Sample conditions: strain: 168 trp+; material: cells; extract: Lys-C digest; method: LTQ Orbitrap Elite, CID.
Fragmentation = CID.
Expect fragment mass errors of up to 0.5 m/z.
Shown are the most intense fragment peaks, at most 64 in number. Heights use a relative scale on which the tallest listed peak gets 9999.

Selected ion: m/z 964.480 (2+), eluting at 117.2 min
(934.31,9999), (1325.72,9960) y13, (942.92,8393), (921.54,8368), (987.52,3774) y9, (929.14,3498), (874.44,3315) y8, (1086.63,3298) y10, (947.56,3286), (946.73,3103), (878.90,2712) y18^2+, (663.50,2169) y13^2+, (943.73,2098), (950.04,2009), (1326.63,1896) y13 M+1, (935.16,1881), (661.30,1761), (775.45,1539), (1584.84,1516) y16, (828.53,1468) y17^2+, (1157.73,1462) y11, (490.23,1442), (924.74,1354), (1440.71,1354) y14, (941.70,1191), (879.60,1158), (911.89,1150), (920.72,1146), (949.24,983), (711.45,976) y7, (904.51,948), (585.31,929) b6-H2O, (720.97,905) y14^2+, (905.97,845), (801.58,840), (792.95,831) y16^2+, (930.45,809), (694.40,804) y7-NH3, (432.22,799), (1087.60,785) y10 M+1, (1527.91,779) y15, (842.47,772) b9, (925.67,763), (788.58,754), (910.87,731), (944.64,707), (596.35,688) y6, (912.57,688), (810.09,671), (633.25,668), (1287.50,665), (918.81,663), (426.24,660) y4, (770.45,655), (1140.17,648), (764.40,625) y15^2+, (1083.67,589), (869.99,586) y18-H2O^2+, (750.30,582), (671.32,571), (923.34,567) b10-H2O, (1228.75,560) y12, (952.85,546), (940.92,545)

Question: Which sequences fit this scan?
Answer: [+43.0058]-QTAGSDPAAVIYDAVHAAK (85%)

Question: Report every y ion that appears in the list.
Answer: y4, y6, y7, y8, y9, y10, y11, y12, y13, y14, y15, y16, y17 and y18.